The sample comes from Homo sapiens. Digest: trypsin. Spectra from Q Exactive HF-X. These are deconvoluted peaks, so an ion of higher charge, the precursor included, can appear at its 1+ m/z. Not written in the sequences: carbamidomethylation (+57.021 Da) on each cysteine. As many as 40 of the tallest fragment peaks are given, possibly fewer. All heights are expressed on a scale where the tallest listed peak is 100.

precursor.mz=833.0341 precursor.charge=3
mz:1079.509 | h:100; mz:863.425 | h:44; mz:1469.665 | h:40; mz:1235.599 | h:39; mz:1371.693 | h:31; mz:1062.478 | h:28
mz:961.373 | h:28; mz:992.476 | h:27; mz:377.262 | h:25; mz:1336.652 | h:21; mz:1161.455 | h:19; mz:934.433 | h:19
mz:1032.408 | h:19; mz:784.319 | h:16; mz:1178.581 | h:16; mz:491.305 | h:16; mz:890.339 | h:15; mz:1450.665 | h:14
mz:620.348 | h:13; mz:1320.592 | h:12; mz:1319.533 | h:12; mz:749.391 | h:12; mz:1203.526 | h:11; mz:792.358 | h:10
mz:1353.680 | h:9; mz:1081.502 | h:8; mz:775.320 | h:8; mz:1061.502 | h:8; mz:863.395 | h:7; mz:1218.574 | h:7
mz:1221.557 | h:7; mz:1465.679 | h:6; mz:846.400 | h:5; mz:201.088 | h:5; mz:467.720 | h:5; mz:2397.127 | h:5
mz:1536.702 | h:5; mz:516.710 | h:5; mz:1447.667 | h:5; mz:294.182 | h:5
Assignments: y3+ 377.26, y4+ 491.31, y5+ 620.35, y6+ 749.39, y8+ 992.48, y9+ 1079.51, y10+ 1178.58, y11+ 1235.60, y12+ 1336.65, y13+ 1465.68, b7+ 890.34, b8+ 961.37, b9+ 1032.41, b9++ 516.71, b10+ 1161.46, b12+ 1319.53, y7-NH3+ 846.40, y9-H2O+ 1061.50, y9-NH3+ 1062.48, y11-NH3+ 1218.57, y13-H2O+ 1447.67, b7-H3PO4+ 792.36, b8-H3PO4+ 863.40, b9-H3PO4+ 934.43, b9-H3PO4++ 467.72, b12-H3PO4+ 1221.56, internal EA 201.09
Sequences that fit:
  SR[+6.0201]EQS[+79.9663]SEAAETGVSENEENPVR[+6.0201] (prob. 55%)
  SR[+6.0201]EQSS[+79.9663]EAAETGVSENEENPVR[+6.0201] (prob. 25%)
  S[+79.9663]R[+6.0201]EQSSEAAETGVSENEENPVR[+6.0201] (prob. 20%)
Taxon: Homo sapiens